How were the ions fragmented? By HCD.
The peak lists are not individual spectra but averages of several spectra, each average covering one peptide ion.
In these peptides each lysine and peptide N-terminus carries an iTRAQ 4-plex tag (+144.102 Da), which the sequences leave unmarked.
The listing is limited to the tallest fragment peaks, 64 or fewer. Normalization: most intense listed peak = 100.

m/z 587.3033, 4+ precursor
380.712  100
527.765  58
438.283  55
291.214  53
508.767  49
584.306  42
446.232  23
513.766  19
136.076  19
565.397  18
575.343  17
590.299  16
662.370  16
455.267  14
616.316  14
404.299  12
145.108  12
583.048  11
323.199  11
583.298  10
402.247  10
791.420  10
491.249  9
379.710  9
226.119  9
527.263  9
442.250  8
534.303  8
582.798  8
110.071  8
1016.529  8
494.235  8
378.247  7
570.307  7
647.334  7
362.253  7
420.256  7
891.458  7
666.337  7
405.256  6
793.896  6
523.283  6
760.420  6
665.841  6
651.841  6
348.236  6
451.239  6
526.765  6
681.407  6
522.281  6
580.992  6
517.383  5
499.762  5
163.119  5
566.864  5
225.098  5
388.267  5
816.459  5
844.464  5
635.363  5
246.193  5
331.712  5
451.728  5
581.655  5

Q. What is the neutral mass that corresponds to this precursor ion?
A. The calculation (m/z − 1.00728) × 4 returns 2345.184 Da.

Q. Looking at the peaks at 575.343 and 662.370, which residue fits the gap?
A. That is a gap of 87.027, so it matches serine (S) (residue mass 87.032).

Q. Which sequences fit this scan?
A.
* NKNDMYLYPQESHFK 99%

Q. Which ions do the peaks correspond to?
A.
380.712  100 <b4^2>
527.765  58 <b6^2>
438.283  55 <y2>
291.214  53 <y1>
508.767  49 <y7^2>
584.306  42 <b7^2>
446.232  23 <b5^2>
513.766  19 <?>
136.076  19 <immonium Y>
565.397  18 <?>
575.343  17 <y3>
590.299  16 <y8^2>
662.370  16 <y4>
455.267  14 <?>
616.316  14 <?>
404.299  12 <?>
145.108  12 <tag ion>
583.048  11 <parent-17^4>
323.199  11 <b3^2>
583.298  10 <parent-17^4 isotope>
402.247  10 <?>
791.420  10 <y5>
491.249  9 <?>
379.710  9 <?>
226.119  9 <internal PQ>
527.263  9 <?>
442.250  8 <?>
534.303  8 <?>
582.798  8 <parent-18^4>
110.071  8 <immonium H>
1016.529  8 <y7>
494.235  8 <?>
378.247  7 <?>
570.307  7 <?>
647.334  7 <?>
362.253  7 <?>
420.256  7 <?>
891.458  7 <b5>
666.337  7 <b8^2 isotope>
405.256  6 <?>
793.896  6 <y11^2>
523.283  6 <?>
760.420  6 <b4>
665.841  6 <b8^2>
651.841  6 <?>
348.236  6 <?>
451.239  6 <y6-18^2>
526.765  6 <?>
681.407  6 <?>
522.281  6 <?>
580.992  6 <?>
517.383  5 <?>
499.762  5 <y7-18^2>
163.119  5 <?>
566.864  5 <?>
225.098  5 <internal SH>
388.267  5 <?>
816.459  5 <?>
844.464  5 <?>
635.363  5 <?>
246.193  5 <?>
331.712  5 <?>
451.728  5 <y6-17^2>
581.655  5 <?>